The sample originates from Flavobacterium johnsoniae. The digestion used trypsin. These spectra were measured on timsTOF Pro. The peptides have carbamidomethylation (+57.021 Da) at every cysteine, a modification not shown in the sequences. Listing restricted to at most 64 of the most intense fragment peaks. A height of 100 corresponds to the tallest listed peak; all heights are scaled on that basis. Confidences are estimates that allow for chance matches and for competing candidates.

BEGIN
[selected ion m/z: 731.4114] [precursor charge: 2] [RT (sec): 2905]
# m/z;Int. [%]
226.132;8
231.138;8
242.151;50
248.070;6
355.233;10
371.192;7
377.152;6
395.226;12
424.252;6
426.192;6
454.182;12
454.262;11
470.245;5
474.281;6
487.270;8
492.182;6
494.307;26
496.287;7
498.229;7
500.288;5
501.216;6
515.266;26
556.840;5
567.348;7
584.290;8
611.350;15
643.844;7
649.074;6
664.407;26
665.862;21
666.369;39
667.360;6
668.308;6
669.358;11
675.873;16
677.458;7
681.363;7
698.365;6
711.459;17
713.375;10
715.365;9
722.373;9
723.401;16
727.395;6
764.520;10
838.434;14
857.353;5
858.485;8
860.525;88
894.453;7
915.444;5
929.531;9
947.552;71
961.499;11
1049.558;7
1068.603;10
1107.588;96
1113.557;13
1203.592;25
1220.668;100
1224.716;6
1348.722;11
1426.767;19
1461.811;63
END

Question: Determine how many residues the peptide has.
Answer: 13 residues in total.

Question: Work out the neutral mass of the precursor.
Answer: Result 1460.808 Da; calc: (m/z − 1.00728) × 2.

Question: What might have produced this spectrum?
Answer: IQLCSPVGLVFTK, probability 99%

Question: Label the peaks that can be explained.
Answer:
1220.668 → y11
1107.588 → y10
860.525 → y8
947.552 → y9
1461.811 → prec
242.151 → b2
664.407 → y6
494.307 → y4
515.266 → b4
665.862 → y12-H2O++
395.226 → y3
1348.722 → y12
355.233 → b3
929.531 → y9-H2O
487.270 → a4
231.138 → y2-NH3
584.290 → b5-H2O
498.229 → b4-NH3
474.281 → y9++
248.070 → int(CS)

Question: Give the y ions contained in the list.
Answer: y3, y4, y6, y8, y9, y10, y11 and y12.

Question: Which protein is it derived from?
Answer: 6-phosphogluconolactonase (SAMN05444388_105195, A0A1M5P155), residues 357 to 369 (shared; other genes: 1).

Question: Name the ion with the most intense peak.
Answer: That's y11 at m/z 1220.668, in other words the last 11 residues (LCSPVGLVFTK), charge 1+.